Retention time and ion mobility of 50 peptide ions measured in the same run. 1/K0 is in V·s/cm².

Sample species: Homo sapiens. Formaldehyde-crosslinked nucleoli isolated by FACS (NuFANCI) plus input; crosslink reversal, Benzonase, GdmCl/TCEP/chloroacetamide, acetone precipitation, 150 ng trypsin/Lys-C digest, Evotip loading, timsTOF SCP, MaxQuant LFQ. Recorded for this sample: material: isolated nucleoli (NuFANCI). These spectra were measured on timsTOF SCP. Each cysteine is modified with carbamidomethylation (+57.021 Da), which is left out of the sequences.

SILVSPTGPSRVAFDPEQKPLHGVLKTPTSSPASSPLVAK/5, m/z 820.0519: 40.0 min, 1/K0 1.089
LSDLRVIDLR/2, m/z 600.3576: 35.9 min, 1/K0 0.949
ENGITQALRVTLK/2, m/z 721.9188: 37.4 min, 1/K0 1.023
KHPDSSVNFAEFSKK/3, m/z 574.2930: 21.0 min, 1/K0 0.802
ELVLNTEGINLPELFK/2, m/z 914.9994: 59.4 min, 1/K0 1.120
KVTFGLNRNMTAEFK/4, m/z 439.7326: 32.7 min, 1/K0 0.771
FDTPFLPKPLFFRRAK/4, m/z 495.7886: 43.7 min, 1/K0 0.838
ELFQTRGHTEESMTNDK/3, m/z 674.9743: 18.5 min, 1/K0 0.890
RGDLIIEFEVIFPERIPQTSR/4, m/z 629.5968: 55.1 min, 1/K0 0.867
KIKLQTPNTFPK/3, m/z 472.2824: 24.8 min, 1/K0 0.795
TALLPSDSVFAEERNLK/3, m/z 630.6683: 39.7 min, 1/K0 0.911
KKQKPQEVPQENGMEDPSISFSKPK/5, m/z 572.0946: 23.8 min, 1/K0 0.912
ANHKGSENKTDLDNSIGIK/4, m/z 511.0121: 17.3 min, 1/K0 0.811
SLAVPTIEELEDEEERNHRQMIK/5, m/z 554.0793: 40.3 min, 1/K0 0.820
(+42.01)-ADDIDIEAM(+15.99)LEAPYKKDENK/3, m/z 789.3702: 40.4 min, 1/K0 0.963
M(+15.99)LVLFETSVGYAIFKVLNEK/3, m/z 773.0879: 63.0 min, 1/K0 1.039
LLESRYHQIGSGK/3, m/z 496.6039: 16.0 min, 1/K0 0.761
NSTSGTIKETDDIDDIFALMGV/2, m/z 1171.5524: 62.9 min, 1/K0 1.292
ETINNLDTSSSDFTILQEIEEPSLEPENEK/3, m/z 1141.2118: 55.8 min, 1/K0 1.072
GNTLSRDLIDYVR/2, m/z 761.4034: 37.8 min, 1/K0 1.071
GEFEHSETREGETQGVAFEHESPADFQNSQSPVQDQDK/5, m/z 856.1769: 29.1 min, 1/K0 0.993
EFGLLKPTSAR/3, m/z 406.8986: 29.0 min, 1/K0 0.753
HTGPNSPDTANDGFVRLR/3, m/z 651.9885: 24.4 min, 1/K0 0.888
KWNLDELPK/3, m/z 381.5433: 32.3 min, 1/K0 0.683
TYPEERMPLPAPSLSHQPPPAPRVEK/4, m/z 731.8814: 33.1 min, 1/K0 0.938
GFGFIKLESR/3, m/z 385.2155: 37.0 min, 1/K0 0.707
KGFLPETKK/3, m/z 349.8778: 15.0 min, 1/K0 0.664
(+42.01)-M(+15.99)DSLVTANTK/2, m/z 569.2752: 22.9 min, 1/K0 0.915
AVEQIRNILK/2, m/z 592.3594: 28.9 min, 1/K0 0.920
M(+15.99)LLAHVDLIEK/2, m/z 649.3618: 35.1 min, 1/K0 0.984
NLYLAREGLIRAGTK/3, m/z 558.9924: 29.6 min, 1/K0 0.839
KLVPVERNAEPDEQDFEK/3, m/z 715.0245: 23.4 min, 1/K0 0.880
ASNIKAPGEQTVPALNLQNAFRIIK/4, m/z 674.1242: 48.4 min, 1/K0 0.959
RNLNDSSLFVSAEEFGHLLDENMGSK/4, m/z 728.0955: 56.7 min, 1/K0 0.960
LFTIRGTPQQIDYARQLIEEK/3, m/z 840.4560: 43.9 min, 1/K0 1.074
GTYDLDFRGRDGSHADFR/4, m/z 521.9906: 26.5 min, 1/K0 0.801
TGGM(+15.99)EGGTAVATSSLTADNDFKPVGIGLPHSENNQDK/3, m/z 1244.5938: 38.6 min, 1/K0 1.265
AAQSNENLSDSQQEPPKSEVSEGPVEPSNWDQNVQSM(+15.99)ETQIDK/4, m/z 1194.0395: 40.7 min, 1/K0 1.015
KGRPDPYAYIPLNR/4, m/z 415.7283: 31.5 min, 1/K0 0.739
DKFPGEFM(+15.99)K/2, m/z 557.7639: 21.4 min, 1/K0 0.853
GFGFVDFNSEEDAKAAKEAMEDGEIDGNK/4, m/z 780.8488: 43.3 min, 1/K0 0.988
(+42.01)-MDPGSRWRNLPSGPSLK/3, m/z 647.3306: 36.9 min, 1/K0 0.901
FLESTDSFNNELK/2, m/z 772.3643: 34.7 min, 1/K0 1.012
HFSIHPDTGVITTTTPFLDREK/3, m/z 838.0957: 38.7 min, 1/K0 1.041
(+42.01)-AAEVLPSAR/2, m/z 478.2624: 31.1 min, 1/K0 0.823
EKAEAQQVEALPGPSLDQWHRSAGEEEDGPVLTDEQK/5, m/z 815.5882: 36.6 min, 1/K0 0.975
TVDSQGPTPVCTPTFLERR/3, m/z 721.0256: 34.8 min, 1/K0 0.874
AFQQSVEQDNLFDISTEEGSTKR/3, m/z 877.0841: 39.2 min, 1/K0 1.097
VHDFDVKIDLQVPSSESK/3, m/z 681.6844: 37.8 min, 1/K0 0.862
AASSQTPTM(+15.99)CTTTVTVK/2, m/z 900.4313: 17.9 min, 1/K0 1.095